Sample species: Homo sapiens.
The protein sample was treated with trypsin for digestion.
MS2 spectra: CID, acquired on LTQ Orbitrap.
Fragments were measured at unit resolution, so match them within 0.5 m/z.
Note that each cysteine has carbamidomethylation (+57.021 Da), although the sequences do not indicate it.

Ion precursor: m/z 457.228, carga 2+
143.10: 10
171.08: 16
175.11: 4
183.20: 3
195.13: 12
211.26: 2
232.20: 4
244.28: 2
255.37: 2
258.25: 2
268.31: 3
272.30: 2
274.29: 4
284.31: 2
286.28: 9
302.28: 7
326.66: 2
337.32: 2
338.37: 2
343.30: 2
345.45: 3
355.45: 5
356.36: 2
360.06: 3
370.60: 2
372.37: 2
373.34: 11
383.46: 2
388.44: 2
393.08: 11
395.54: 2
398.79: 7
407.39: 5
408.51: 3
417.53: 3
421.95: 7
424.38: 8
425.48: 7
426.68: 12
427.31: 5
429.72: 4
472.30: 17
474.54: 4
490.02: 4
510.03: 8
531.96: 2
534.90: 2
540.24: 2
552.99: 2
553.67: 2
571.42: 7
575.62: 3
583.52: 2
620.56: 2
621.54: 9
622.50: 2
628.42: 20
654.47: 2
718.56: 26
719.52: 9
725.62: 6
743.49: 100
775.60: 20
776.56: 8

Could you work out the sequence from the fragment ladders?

With m/z 457.228 and charge 2+, the precursor has a neutral mass of 912.441 Da.

From a start of water plus a proton (19.018), the y ions read from the C-terminal end:
y1 175.11: +156.09 = R
y2 232.20: +57.09 = G
y3 345.45: +113.25 = L/I
y5 571.42: +225.97 = tentatively E + P, or L/I + L/I, order unknown
y6 628.42: +57.00 = G
y7 743.49: +115.07 = D
How far from the last y ion to MH+? 169.96 = tentatively A + V, or G + L/I, order unknown

b ladder, read from the N-terminal end, beginning with a proton (1.007):
b2 171.08: +170.07 = tentatively A + V, or G + L/I, order unknown
b4 343.30: +172.22 = tentatively A + T, or D + G, order unknown
b5 472.30: +129.00 = E

b 472.30 plus y 345.45 differs from the neutral mass plus two protons by 96.71 = P

Reading, N- to C-terminus: {170.07}DGEPLGR (unresolved stretches are given as masses). Leu and Ile weigh the same, so both are written L.

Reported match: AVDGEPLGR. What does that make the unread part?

170.07 = AV (calculated 170.106)
Whole peptide: calculated 912.466 Da, measured 912.441.

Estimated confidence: confident
Ion assignments:
a2+	143.10
b2+	171.08
y1+	175.11
y2+	232.20
a3+	258.25
b3-H2O+	268.31
b3+ or y5++	286.28
b4+	343.30
y3+	345.45
y4-H2O+	424.38
b5+	472.30
y5+	571.42
y6+	628.42
y7+	743.49